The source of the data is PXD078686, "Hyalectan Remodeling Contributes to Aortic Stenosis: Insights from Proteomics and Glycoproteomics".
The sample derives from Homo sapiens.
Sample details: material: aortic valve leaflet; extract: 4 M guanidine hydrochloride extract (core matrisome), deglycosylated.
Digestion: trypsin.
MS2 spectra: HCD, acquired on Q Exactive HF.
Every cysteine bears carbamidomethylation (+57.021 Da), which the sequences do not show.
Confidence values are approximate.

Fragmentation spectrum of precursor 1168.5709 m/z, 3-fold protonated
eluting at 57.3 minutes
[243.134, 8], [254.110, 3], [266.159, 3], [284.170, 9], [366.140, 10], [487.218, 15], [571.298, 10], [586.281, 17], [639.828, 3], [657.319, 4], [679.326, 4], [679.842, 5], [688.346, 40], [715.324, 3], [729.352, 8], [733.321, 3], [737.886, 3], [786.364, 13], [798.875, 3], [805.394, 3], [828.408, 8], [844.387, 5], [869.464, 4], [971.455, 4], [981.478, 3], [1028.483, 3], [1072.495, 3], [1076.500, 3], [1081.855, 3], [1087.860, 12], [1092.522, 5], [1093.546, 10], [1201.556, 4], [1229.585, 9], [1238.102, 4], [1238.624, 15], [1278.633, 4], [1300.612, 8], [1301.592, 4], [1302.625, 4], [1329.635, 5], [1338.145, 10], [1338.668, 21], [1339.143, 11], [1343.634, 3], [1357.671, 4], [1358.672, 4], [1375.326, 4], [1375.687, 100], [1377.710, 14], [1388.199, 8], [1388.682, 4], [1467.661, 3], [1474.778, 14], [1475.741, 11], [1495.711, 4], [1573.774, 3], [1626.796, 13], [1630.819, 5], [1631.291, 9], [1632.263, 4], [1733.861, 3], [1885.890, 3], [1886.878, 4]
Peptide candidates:
#1 IEPSSSQVAEGQTLDLN(deam)CVVPGQSHAQVTWHK 0.65
#2 IEPSSSQVAEGQTLDLNCVVPGQSHAQVTWHK isolated at M+1 0.15
#3 IEPSSSQVAEGQ(deam)TLDLNCVVPGQSHAQVTWHK 0.05
Protein: Basement membrane-specific heparan sulfate proteoglycan core protein (HSPG2, P98160); Protein positions: 2345-2376; Precursor neutral mass: 3502.691 Da
Peak assignments for the first candidate: y2 284.170 | y4 571.298 | y7 869.464 | y9 1093.546 | y11 1278.633 | y11++ 639.828 | y12 1375.687 | y12++ 688.346 | y13 1474.778 | y13++ 737.886 | y15 1733.861 | y17++ 981.478 | y22++ 1238.624 | y24++ 1338.668 | y25++ 1388.199 | y27++ 1495.711 | y30++ 1631.291 | y30+++ 1087.860 | b2 243.134 | b7 729.352 | b8 828.408 | b10 1028.483 | y2-H2O 266.159 | y12-H2O 1357.671 | y12-NH3 1358.672 | y12-NH3++ 679.842 | y22-H2O++ 1229.585 | y24-H2O++ 1329.635 | y29-H2O++ 1573.774 | internal-PSSSQ 487.218 | internal-PSSSQV 586.281